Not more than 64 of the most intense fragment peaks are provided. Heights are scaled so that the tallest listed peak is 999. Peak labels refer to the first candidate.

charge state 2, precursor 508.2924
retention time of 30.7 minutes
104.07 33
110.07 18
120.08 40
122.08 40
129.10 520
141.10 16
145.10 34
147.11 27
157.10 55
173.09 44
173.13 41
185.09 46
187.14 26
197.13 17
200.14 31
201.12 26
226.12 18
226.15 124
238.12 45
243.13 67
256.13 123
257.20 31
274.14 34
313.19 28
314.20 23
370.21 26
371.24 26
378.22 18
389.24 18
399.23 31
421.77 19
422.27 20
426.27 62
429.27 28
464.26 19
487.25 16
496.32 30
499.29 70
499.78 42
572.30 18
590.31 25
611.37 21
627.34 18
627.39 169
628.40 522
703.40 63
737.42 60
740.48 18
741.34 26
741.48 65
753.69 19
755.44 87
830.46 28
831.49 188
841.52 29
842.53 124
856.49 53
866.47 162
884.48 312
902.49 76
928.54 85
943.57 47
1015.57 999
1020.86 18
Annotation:
ion	m/z
y3	389.24
y5	590.31
y6	703.40
y7	831.49
y8	928.54
b2	185.09
b3	313.19
b4	426.27
b6	627.34
b7	755.44
b7^2+	378.22
b8	884.48
y2-H2O	243.13
y5-H2O	572.30
b8-H2O	866.47
a2	157.10
a8	856.49
parent-H2O^2+	499.29
parent-NH3^2+	499.78
Ranking: {"SPKLSNKEL": "99%"}
Modifications: none
Elemental formula: C44H78N12O15
Precursor error: -0.7 ppm
Share of listed intensity explained: 27%
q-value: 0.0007
Source protein: DNA topoisomerase 2-alpha (TOP2A, P11388)
Protein positions: 1361-1369
Protein's organism: Homo sapiens
Likely co-fragmented peptide: ATTLPIRNK, 2+, precursor 507.31. Ions: y1 147.11, b2 173.09, b3 274.14, y5 627.39, y6 740.48, y7 841.52

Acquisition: Species sampled: Homo sapiens. Prep note: protease digestion skipped. Data acquired on Orbitrap Fusion Lumos.